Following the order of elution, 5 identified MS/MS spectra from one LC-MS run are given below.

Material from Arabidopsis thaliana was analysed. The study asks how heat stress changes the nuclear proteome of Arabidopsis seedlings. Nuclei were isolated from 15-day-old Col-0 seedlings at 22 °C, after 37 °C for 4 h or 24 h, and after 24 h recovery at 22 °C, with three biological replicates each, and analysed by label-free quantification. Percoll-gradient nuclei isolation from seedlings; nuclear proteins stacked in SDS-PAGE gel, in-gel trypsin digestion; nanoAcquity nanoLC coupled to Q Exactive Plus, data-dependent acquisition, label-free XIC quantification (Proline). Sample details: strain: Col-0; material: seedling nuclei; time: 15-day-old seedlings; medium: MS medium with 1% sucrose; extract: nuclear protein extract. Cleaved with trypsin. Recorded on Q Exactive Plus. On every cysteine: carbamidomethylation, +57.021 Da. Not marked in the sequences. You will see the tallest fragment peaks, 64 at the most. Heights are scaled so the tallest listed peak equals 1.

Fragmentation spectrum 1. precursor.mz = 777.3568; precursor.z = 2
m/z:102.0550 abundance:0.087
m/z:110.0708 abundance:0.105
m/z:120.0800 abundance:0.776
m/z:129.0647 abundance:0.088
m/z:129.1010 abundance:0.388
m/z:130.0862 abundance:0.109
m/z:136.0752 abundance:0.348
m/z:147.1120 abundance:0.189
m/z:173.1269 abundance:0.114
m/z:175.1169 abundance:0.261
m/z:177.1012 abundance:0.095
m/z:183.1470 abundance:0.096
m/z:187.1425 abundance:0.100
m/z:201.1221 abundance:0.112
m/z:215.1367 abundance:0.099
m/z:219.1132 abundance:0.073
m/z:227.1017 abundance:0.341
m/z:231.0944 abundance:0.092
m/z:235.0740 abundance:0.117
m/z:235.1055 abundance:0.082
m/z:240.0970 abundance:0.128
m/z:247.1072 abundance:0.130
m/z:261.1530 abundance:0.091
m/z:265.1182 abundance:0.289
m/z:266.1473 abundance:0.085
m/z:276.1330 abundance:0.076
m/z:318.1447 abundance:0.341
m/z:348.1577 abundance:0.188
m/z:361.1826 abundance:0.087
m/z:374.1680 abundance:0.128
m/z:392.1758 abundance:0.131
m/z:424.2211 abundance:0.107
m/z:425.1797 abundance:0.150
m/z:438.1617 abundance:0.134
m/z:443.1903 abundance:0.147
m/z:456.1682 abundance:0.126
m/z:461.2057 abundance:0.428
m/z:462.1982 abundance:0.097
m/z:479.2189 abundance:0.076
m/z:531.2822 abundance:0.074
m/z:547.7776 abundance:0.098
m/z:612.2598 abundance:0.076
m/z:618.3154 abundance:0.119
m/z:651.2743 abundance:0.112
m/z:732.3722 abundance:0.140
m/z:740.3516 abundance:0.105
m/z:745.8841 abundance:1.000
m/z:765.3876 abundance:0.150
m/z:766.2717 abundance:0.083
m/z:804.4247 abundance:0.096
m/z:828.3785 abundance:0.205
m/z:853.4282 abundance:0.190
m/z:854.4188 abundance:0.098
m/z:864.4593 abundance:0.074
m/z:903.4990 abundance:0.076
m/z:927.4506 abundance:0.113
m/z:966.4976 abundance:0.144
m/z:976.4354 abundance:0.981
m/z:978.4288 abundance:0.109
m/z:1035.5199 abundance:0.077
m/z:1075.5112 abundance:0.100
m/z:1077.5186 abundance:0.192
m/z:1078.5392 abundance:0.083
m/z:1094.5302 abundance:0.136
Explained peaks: 120.0800 imm F | 129.1010 y1-H2O | 130.0862 y1-NH3 | 147.1120 y1 | 227.1017 b2-H2O | 348.1577 y3-NH3 | 374.1680 b3-H2O | 392.1758 b3 | 461.2057 b4-H2O | 462.1982 y4-H2O | 479.2189 b4 | 612.2598 internal PIDNGD | 651.2743 y6 | 976.4354 y9 | 1075.5112 y10
Interpretation: (ac)-TTFSVPIDNGDSMK (confidence 0.90)
Bond coverage: 5 of 13
Species: Arabidopsis thaliana

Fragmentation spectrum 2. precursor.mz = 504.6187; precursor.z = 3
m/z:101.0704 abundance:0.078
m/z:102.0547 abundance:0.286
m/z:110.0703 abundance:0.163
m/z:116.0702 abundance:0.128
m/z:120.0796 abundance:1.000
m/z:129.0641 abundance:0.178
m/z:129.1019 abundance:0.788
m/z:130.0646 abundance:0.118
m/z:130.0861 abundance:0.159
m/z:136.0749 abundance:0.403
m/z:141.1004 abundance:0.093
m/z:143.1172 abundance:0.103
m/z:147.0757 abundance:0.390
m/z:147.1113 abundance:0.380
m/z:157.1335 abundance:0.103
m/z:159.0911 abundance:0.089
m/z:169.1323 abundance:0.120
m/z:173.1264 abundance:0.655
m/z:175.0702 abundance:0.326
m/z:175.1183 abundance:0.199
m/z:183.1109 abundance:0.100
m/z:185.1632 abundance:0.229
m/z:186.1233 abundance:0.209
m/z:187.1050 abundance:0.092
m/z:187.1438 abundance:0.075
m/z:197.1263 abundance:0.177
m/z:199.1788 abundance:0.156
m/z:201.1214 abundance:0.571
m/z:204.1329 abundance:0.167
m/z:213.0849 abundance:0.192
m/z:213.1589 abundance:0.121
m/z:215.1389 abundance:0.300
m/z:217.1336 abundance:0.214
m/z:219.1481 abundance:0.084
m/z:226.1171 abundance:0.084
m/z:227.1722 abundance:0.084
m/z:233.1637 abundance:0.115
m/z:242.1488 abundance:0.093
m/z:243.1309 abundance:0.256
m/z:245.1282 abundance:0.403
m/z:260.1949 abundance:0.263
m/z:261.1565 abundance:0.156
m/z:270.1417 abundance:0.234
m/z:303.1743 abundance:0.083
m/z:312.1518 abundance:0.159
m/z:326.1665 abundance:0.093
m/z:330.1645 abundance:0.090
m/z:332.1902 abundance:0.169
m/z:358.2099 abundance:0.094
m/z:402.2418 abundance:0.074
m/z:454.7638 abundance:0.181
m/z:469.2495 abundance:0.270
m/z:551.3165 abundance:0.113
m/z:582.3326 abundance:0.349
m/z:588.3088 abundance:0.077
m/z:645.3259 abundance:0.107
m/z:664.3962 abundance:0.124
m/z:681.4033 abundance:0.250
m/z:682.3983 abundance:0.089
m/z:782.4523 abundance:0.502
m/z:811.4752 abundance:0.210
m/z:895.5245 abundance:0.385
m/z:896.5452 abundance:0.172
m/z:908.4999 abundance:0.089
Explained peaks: 102.0547 imm E | 110.0703 imm H | 129.1019 y1-H2O | 130.0861 y1-NH3 | 147.0757 a2 | 147.1113 y1 | 175.0702 b2 | 186.1233 y2-H2O | 187.1050 y2-NH3 | 204.1329 y2 | 261.1565 y3 | 270.1417 b3-H2O | 312.1518 internal SLE-H2O | 330.1645 internal SLE | 332.1902 y4 | 469.2495 y5 | 582.3326 y6 | 681.4033 y7 | 782.4523 y8 | 895.5245 y9
Interpretation: SSLETVLTVLHAGGK (confidence 0.99)
Bond coverage: 10 of 14

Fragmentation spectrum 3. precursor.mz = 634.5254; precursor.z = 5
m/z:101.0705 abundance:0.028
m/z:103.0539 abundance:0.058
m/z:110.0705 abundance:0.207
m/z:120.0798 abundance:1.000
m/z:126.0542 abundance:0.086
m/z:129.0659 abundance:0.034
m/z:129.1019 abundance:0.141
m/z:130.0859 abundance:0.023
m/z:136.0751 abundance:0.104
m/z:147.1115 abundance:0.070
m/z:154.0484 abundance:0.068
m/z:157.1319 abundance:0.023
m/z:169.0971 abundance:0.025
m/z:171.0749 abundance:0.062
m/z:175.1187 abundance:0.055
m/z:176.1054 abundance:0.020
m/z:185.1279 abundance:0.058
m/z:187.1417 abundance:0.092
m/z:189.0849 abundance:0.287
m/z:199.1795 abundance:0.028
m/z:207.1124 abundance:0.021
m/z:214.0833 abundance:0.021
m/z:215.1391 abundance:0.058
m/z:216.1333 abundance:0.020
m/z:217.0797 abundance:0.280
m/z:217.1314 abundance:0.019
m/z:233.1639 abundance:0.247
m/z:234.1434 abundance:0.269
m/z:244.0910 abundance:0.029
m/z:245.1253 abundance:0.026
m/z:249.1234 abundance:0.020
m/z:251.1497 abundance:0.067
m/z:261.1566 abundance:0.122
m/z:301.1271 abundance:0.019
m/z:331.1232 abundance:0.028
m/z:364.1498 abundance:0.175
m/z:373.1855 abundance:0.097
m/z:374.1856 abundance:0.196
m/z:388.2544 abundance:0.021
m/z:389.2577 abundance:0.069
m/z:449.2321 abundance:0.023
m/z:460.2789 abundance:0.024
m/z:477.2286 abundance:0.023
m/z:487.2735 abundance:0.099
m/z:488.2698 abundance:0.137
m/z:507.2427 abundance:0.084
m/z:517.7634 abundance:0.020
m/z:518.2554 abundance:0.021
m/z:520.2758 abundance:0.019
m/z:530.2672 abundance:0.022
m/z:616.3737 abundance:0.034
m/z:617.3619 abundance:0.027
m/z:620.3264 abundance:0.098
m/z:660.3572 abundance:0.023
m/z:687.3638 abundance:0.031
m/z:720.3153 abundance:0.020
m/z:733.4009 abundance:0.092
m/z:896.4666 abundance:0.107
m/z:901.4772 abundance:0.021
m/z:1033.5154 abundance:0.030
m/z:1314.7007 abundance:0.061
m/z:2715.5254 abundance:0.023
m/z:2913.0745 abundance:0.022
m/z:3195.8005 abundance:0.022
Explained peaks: 101.0705 internal AG-CO | 110.0705 imm H | 120.0798 imm F | 129.0659 internal AG | 129.1019 y1-H2O | 130.0859 y1-NH3 | 136.0751 imm Y | 147.1115 y1 | 157.1319 internal LA-CO | 169.0971 internal PA | 185.1279 internal LA | 187.1417 internal TL-CO | 189.0849 a2 | 215.1391 internal TL | 216.1333 y2-H2O | 217.0797 b2 | 233.1639 internal FL-CO | 234.1434 y2 | 244.0910 internal AGD | 249.1234 internal FT | 251.1497 internal LH | 261.1566 internal FL | 301.1271 internal HY | 331.1232 internal AGDS | 364.1498 b3 | 477.2286 b4 | 507.2427 y5 | 530.2672 b5-H2O | 620.3264 y6 | 720.3153 b7 | 733.4009 y7 | 896.4666 y8 | 1033.5154 y9 | 1314.7007 y12
Interpretation: SEFLAGDSFTLADLHHLPAIHYLLGTDSK (confidence 0.90)
Bond coverage: 12 of 28

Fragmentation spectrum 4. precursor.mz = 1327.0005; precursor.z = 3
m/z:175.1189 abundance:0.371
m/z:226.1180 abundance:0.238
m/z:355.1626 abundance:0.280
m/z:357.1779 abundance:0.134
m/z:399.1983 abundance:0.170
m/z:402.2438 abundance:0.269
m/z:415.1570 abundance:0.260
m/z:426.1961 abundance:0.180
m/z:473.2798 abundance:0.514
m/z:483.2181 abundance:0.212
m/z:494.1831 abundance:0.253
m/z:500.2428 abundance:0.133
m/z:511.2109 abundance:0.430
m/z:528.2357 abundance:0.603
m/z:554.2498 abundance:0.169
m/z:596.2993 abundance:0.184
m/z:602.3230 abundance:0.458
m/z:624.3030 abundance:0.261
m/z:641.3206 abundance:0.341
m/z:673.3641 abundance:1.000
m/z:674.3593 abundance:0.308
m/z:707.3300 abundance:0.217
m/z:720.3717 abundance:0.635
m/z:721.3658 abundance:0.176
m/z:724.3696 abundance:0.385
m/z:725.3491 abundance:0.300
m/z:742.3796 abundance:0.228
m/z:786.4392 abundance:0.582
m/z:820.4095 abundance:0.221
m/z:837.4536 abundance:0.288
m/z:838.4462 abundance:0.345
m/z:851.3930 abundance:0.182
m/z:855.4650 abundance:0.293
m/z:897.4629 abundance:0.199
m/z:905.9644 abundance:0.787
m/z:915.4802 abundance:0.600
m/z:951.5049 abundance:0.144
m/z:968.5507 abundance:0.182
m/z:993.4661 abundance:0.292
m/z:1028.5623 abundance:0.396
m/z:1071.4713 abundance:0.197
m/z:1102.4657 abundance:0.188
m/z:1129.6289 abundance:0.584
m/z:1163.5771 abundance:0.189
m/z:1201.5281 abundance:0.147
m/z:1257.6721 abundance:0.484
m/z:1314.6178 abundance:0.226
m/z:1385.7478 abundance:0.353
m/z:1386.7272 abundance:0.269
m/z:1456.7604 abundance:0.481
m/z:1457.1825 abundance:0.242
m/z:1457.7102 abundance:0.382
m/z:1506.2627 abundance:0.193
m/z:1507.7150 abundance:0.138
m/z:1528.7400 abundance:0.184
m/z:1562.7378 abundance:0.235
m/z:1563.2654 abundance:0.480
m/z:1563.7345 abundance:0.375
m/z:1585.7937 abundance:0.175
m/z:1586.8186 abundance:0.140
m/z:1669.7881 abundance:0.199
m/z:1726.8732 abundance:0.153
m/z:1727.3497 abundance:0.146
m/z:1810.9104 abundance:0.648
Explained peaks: 175.1189 y1 | 226.1180 internal PQ | 357.1779 internal NEI | 399.1983 b4 | 402.2438 y3 | 415.1570 internal GNNE | 426.1961 internal PQEA | 473.2798 y4 | 500.2428 a5 | 511.2109 b5-NH3 | 528.2357 b5 | 554.2498 internal PQEAQ | 602.3230 y5 | 624.3030 b6-NH3 | 641.3206 b6 | 673.3641 y6 | 720.3717 y13-NH3++ | 724.3696 b7-H2O | 725.3491 b7-NH3 | 742.3796 b7 | 786.4392 y7 | 837.4536 b8-H2O | 838.4462 b8-NH3 | 855.4650 b8 | 897.4629 y8-H2O | 905.9644 y16++ | 915.4802 y8 | 951.5049 b9-NH3 | 968.5507 b9 | 1028.5623 y9 | 1129.6289 y10 | 1257.6721 y11 | 1385.7478 y12 | 1456.7604 y13 | 1562.7378 y28++ | 1585.7937 y14 | 1810.9104 y16
Interpretation: IGNNEITILVNDAEKNSDIDPQEAQQTLEIAEANLR (confidence 0.99)
Bond coverage: 20 of 35
Species: Arabidopsis thaliana

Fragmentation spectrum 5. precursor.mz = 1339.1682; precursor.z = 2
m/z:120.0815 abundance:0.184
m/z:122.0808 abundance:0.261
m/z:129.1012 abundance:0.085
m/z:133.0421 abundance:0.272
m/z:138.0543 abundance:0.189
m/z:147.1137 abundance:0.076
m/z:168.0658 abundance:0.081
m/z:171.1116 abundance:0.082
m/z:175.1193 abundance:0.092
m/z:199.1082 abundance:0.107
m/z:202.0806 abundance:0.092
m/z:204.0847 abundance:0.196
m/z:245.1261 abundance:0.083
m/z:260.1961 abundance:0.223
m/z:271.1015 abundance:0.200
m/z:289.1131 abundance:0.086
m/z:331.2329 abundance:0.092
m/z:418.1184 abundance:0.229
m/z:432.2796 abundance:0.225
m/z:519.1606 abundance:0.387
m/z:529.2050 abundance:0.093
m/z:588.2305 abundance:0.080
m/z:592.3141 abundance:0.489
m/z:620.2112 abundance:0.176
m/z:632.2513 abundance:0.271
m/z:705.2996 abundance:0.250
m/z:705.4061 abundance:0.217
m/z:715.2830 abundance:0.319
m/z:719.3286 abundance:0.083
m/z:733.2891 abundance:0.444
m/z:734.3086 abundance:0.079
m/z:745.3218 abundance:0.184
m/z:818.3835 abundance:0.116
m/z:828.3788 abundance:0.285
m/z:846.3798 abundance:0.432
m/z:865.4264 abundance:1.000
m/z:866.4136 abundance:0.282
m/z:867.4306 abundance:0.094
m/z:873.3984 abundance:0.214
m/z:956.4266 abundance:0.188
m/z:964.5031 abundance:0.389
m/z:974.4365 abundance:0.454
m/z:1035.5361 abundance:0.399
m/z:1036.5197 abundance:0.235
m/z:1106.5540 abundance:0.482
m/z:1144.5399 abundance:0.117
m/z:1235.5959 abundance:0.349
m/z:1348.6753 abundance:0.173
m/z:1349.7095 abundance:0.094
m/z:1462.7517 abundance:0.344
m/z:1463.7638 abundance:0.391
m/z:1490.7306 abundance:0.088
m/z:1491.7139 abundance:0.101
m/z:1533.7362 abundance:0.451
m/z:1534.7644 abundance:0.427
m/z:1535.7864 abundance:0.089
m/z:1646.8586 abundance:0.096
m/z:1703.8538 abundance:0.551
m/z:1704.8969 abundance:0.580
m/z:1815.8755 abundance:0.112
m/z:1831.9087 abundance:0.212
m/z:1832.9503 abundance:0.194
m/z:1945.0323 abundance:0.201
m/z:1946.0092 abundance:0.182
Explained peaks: 129.1012 y1-H2O | 133.0421 imm C(cam) | 147.1137 y1 | 171.1116 a2 | 199.1082 b2 | 260.1961 y2 | 331.2329 y3 | 418.1184 internal PCC | 432.2796 y4 | 519.1606 b4 | 592.3141 y5 | 620.2112 b5 | 632.2513 internal PCCTL | 705.2996 a6 | 705.4061 y6 | 715.2830 b6-H2O | 733.2891 b6 | 818.3835 a7 | 828.3788 b7-H2O | 846.3798 b7 | 865.4264 y7 | 956.4266 b8-H2O | 964.5031 y8 | 974.4365 b8 | 1035.5361 y9 | 1106.5540 y10 | 1144.5399 b10 | 1235.5959 y11 | 1348.6753 y12 | 1462.7517 y13 | 1463.7638 y13 isotope | 1646.8586 y15 | 1703.8538 y16 | 1831.9087 y17 | 1945.0323 y18
Interpretation: TPCCTLLQGLANLEAAVCLCTALK (confidence 0.99)
Bond coverage: 21 of 23
Species: Arabidopsis thaliana